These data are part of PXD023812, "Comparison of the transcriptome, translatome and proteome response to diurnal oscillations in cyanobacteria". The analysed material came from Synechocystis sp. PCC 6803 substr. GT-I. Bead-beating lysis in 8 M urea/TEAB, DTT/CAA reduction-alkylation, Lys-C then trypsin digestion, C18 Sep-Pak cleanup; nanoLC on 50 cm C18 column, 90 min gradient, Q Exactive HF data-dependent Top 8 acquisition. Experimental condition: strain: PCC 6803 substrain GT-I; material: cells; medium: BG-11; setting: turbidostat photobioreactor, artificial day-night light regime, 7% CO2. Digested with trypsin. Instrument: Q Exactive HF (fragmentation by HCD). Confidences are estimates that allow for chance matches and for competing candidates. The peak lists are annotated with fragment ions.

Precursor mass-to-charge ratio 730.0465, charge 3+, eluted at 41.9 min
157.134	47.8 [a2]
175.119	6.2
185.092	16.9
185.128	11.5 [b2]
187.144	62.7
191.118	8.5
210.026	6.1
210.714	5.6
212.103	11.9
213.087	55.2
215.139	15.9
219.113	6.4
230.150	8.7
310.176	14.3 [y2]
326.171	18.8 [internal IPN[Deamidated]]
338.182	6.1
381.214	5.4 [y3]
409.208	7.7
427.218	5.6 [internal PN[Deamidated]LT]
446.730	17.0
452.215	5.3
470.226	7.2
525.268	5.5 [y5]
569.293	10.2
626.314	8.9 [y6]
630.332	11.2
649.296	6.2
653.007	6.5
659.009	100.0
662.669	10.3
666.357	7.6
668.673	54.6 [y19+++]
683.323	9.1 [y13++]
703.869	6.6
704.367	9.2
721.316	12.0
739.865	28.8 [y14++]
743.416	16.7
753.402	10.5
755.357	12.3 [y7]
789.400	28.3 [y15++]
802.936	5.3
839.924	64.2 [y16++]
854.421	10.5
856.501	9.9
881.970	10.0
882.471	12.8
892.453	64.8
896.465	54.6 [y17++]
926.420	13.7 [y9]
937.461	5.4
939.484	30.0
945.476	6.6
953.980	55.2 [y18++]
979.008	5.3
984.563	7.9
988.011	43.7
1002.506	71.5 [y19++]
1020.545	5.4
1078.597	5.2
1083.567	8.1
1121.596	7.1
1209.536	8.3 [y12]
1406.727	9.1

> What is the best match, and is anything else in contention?
AIPN[Deamidated]LTVIRPADGNETSGAYK (prob. 0.99)